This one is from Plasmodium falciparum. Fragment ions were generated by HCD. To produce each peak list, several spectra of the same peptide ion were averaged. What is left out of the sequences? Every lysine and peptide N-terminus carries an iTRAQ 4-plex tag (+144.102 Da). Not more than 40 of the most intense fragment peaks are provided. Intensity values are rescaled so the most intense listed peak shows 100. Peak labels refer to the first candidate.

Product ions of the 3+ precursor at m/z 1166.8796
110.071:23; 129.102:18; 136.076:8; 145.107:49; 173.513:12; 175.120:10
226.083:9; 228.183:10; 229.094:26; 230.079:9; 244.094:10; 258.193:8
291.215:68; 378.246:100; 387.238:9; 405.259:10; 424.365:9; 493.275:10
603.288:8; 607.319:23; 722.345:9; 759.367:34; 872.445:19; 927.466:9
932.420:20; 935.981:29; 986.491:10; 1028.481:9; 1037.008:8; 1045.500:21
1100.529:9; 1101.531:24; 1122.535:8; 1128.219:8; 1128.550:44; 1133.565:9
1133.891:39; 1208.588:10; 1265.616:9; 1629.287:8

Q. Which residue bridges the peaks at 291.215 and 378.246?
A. Spacing 87.031 -> serine (S), residue mass 87.032.

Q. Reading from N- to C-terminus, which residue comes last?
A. That is lysine (K).

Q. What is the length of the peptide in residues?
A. The peptide has 24 residues.

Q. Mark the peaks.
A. y1 at 291.215, y2 at 378.246, y3 at 493.275, y4 at 607.319, y5 at 722.345, b1 at 258.193, b2 at 387.238, b5 at 759.367, b6 at 872.445, b7 at 986.491, b8 at 1100.529, y12-H3PO4(2+) at 935.981, y14-H3PO4(2+) at 1037.008, y15-H3PO4(2+) at 1101.531, int(EN-H2O) at 226.083, int(NN) at 229.094, int(DN) at 230.079, int(EN) at 244.094, immonium Y at 136.076, intact tag at 145.107

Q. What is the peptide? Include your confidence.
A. IENEELNNVESDKYKS(+79.97)ENEDNDSK
Confidence: 0.85
Alternative assignments: IENEELNNVES(+79.97)DKYKSENEDNDSK (0.10)
Same sequence; the site is what is uncertain.

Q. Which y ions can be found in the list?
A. y1, y2, y3, y4 and y5.

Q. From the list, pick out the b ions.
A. b1, b2, b5, b6, b7 and b8.

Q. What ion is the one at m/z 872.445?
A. That's b6 at m/z 872.445, in other words the first 6 residues (IENEEL), charge 1+.